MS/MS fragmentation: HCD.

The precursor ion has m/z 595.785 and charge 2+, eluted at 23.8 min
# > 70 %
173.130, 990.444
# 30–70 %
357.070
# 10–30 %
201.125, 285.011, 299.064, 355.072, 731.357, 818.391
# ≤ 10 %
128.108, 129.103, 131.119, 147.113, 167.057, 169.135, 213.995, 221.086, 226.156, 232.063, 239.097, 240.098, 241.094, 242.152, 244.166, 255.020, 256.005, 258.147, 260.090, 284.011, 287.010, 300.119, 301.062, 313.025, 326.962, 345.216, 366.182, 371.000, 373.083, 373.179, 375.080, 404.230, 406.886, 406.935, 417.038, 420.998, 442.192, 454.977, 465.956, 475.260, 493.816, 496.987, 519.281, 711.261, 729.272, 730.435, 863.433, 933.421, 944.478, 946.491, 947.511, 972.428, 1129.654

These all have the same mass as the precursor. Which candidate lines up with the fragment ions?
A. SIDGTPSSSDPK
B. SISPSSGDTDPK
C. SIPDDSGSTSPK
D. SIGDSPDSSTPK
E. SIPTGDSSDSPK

D (SIGDSPDSSTPK). b and y ions matched in the spectrum: 6 for A, 4 for B, 5 for C, 12 for D and 4 for E.

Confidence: confident
Peak labels:
- 129.103: y1-H2O
- 147.113: y1
- 173.130: a2
- 201.125: b2
- 226.156: y2-H2O
- 244.166: y2
- 258.147: b3
- 260.090: internal GDS
- 300.119: internal DSP
- 345.216: y3
- 366.182: y7++
- 373.179: b4
- 442.192: b5-H2O
- 519.281: y5
- 731.357: y7
- 818.391: y8
- 933.421: y9
- 972.428: y10-H2O
- 990.444: y10